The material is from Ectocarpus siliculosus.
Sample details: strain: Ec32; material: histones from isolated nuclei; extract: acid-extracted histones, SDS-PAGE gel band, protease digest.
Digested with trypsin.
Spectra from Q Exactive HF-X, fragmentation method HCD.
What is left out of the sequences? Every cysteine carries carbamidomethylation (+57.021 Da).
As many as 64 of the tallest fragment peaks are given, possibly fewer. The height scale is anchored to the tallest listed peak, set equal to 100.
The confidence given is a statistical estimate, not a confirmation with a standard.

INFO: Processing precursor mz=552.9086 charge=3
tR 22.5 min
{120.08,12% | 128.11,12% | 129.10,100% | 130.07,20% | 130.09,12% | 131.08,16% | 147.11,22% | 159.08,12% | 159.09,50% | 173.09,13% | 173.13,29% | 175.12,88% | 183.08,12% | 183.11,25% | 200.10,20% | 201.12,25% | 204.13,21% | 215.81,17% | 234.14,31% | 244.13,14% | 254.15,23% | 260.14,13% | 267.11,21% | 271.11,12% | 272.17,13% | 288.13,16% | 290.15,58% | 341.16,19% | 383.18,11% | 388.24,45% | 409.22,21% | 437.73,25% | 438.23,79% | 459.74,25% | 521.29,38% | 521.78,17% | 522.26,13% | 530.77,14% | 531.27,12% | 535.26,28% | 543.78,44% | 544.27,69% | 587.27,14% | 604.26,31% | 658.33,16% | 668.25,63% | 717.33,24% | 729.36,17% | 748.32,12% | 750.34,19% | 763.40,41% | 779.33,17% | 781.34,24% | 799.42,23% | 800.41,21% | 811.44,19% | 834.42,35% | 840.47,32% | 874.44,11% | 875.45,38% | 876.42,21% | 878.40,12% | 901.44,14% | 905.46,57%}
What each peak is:
mz,ion
147.11,y1 +K
234.14,y2 +S
668.25,y6
781.34,y7 +I
779.33,y13(2+)
748.32,b6
129.10,y1-18
130.09,y1-17
604.26,y6-64
Best match: VDKEM[Oxidation]EQIGM[Oxidation]DDSK 90%
Bond coverage: 6 of 13; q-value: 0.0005; Precursor neutral mass: 1655.704 Da